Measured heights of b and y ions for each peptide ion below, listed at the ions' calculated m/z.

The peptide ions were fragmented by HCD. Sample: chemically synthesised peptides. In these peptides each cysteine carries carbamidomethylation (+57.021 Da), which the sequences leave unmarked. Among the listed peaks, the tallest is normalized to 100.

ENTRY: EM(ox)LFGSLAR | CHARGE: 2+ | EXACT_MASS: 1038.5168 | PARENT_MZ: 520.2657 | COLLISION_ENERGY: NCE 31
# m/z	norm. int.	ion
175.119	26	y1
223.640	1	y4++
246.156	8	y2
252.150	1	y5++
277.085	31	b2
325.685	1	y6++
359.240	8	y3
390.169	8	b3
446.272	20	y4
503.294	100	y5
650.362	92	y6
763.446	58	y7
910.482	1	y8

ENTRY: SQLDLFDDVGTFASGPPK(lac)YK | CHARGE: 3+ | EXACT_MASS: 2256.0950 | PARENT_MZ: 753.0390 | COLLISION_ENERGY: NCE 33
# m/z	norm. int.	ion
147.113	23	y1
216.098	94	b2
310.176	15	y2
329.182	13	b3
352.703	20	y5++
444.209	18	b4
510.292	7	y3
557.293	15	b5
607.345	39	y4
704.398	92	y5
761.419	71	y6
819.388	8	b7
848.451	100	y7
919.488	58	y8
934.415	20	b8
1033.484	13	b9
1066.557	19	y9
1090.505	4	b10
1167.604	5	y10
1191.553	9	b11
1224.626	14	y11

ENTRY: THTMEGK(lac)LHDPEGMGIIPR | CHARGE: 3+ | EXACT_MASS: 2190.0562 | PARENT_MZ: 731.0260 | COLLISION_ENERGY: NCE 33
# m/z	norm. int.	ion
175.119	49	y1
239.114	53	b2
272.172	10	y2
340.162	8	b3
555.361	6	y5
611.306	8	y11++
743.423	15	y7
796.417	10	y14++
857.382	8	b7
860.938	4	y15++
872.466	5	y8
926.458	13	y16++
969.519	100	y9
976.982	30	y17++
1084.546	20	y10
1221.604	17	y11
1334.688	8	y12

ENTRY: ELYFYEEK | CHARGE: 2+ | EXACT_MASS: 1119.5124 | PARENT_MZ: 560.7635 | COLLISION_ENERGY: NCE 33
# m/z	norm. int.	ion
147.113	30	y1
243.134	23	b2
276.155	53	y2
358.169	2	y5++
405.198	26	y3
406.197	5	b3
439.700	2	y6++
568.261	100	y4
715.330	94	y5
716.329	29	b5
878.393	63	y6
991.477	4	y7

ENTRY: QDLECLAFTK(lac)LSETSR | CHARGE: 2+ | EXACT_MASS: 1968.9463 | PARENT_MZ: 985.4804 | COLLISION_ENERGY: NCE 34
# m/z	norm. int.	ion
175.119	100	y1
244.093	62	b2
357.177	30	b3
579.273	28	y5
892.473	29	y7
993.521	56	y8
1140.589	86	y9
1211.627	79	y10
1324.711	40	y11

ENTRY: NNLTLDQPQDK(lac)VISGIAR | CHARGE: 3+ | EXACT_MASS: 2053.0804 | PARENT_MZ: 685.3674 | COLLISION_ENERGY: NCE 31
# m/z	norm. int.	ion
175.119	18	y1
180.124	1	y3++
229.093	72	b2
246.156	13	y2
308.692	2	y6++
342.177	34	b3
359.240	6	y3
416.262	35	y4
443.225	21	b4
458.285	2	y8++
503.294	75	y5
515.798	1	y9++
556.309	3	b5
616.378	100	y6
628.354	38	y11++
670.328	4	b11++
671.336	6	b6
692.383	1	y12++
715.446	48	y7
719.862	1	b12++
799.394	14	b7
819.920	1	b14++
848.431	1	b15++
915.562	17	y8
1024.506	1	b9
1030.589	28	y9
1139.533	5	b10
1158.648	6	y10
1255.700	18	y11
1339.649	1	b11
1383.759	1	y12
1438.717	1	b12
1498.786	1	y13
1611.870	1	y14